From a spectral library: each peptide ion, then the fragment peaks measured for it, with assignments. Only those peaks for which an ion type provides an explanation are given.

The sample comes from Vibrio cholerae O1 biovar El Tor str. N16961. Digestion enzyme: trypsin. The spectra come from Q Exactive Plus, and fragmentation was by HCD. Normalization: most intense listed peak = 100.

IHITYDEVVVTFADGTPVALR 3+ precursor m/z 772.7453
(110.071;8) immonium H, (120.080;67) immonium F, (136.075;26) immonium Y, (175.118;16) y1, (183.112;15) internal VT-H2O
(201.122;38) internal VT, (221.127;19) internal TF-CO, (229.117;10) internal EV, (249.122;16) internal TF, (251.149;17) b2
(364.232;16) b3, (465.276;5) b4, (555.360;48) y5, (656.399;18) y6, (695.416;6) y7-H2O
(713.426;76) y7, (743.361;6) b6, (810.439;8) y8-H2O, (828.451;62) y8, (872.408;64) b7
(881.466;7) y9-H2O, (899.486;77) y9, (943.477;7) a8, (971.479;100) b8, (1046.558;40) y10
(1070.547;57) b9, (1147.604;28) y11, (1169.605;8) b10, (1252.633;16) b11-H2O
Est. probability: 0.99

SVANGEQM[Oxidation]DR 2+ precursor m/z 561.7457
(159.113;100) a2, (175.119;6) y1, (187.107;50) b2, (258.145;4) b3, (437.185;11) y3
(501.243;4) y4-CH4SO, (565.239;18) y4, (687.304;14) y6-CH4SO, (694.281;5) y5, (751.309;30) y6
(801.347;12) y7-CH4SO, (865.339;12) y7, (872.381;18) y8-CH4SO, (919.361;5) y8-NH3, (936.386;31) y8
Est. probability: 0.99

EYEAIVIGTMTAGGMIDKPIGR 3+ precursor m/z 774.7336
(102.055;17) a1, (136.075;84) immonium Y, (175.119;18) y1, (183.148;26) internal PI-CO, (185.127;19) internal AI
(185.163;16) internal IV-CO, (201.085;26) internal EA, (201.122;22) internal ID-CO, (211.143;19) internal PI, (213.159;20) internal IV
(229.117;25) internal ID, (265.117;60) a2, (275.101;55) b2-H2O, (293.112;15) b2, (314.168;14) internal EAI
(404.143;77) b3-H2O, (422.155;18) b3, (442.275;61) y4, (475.175;81) b4-H2O, (493.193;49) b4
(570.369;91) y5, (588.268;18) b5-H2O, (606.275;19) b5, (752.881;48) y15++, (809.418;17) y16++
(858.956;47) y17++, (986.542;17) y9, (1043.557;100) y10, (1114.587;48) y11, (1215.634;52) y12
Est. probability: 0.99

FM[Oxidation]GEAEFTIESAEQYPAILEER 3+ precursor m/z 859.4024
(101.071;7) immonium Q, (102.055;14) immonium E, (120.080;31) immonium F, (136.075;34) immonium Y, (159.076;6) internal SA
(169.096;3) internal PA, (175.118;11) y1, (201.086;4) internal EA, (304.161;5) y2, (414.232;5) y7++
(433.200;4) y3, (546.285;12) y4, (659.371;6) y5, (663.240;5) b6-H2O, (730.406;6) y6
(827.456;100) y7, (828.322;5) b7, (911.344;13) b8-H2O, (929.360;5) b8, (990.519;38) y8
(1118.569;16) y9, (1247.603;14) y10
Est. probability: 0.99

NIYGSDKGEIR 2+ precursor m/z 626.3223
(102.055;5) immonium E, (112.087;5) immonium R-NH3, (136.075;21) immonium Y, (175.118;56) y1, (200.138;100) a2
(228.133;29) b2, (288.201;24) y2, (391.195;8) b3, (423.148;4) internal YGSD, (431.225;10) y8++
(474.266;9) y4, (512.754;39) y9++, (569.298;6) y10++, (602.361;25) y5, (717.390;8) y6
(804.418;13) y7, (861.439;56) y8, (964.429;6) b9, (1006.493;4) y9-H2O, (1024.501;94) y9
Est. probability: 0.99

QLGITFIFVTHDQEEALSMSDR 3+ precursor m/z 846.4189
(102.055;15) immonium E, (110.071;26) immonium H, (120.080;87) immonium F, (175.118;85) y1, (201.123;19) internal VT
(214.154;100) a2, (224.138;43) b2-H2O, (242.148;59) b2, (249.122;24) internal TF, (261.157;19) internal FI
(272.158;21) internal GIT, (299.169;17) b3, (377.174;15) y3, (394.245;15) b4-H2O, (395.226;21) b4-NH3
(496.275;48) b5-NH3, (508.217;16) y4, (595.247;49) y5, (708.327;19) y6, (759.819;46) y13++
(779.367;55) y7, (840.739;25) precursor-NH3+++, (908.401;25) y8, (939.442;21) y16++, (1063.483;18) y18++
(1165.507;24) y10, (1280.523;55) y11, (1417.586;43) y12, (1518.620;59) y13
Est. probability: 0.99